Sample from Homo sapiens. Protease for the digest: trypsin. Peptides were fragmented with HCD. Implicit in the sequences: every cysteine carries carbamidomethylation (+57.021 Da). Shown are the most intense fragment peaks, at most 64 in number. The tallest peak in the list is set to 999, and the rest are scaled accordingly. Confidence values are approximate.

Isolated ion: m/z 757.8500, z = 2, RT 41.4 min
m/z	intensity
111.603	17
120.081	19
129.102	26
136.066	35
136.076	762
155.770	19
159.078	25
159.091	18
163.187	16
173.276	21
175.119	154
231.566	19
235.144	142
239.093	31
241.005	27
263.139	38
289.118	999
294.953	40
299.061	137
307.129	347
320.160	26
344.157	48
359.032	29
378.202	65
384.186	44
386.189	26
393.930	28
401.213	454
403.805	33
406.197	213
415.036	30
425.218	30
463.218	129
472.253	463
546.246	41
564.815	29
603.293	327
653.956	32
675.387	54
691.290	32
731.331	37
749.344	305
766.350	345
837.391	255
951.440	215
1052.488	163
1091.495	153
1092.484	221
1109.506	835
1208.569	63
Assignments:
175.12: y1 +R
401.21: y3 +PE
472.25: y4 +A
603.29: y5 +M
766.35: y6 +Y
837.39: y7 +A
951.44: y8 +N
1052.49: y9 +T
1109.51: y10 +G
1208.57: y11 +V
307.13: b2 +(+42.01)-TY
406.20: b3 +V
463.22: b4 +G
749.34: b7 +TNA
384.19: y3-NH3
1091.50: y10-H2O
1092.48: y10-NH3
289.12: b2-H2O
546.25: b5-H2O
731.33: b7-H2O
378.20: a3
159.08: int. GT
235.14: int. YV-CO
263.14: int. YV
320.16: int. YVG
344.16: int. GTNA
136.08: immonium Y
Peptide call: (+42.01)-TYVGTNAYMAPER, confident
Calculated mass: 1513.6871 Da
Mass error: -1.1 ppm
Explained intensity: 90%
Protein match: Dual specificity mitogen-activated protein kinase kinase 5 (MAP2K5, Q13163)
Location: 315-327
Species: Homo sapiens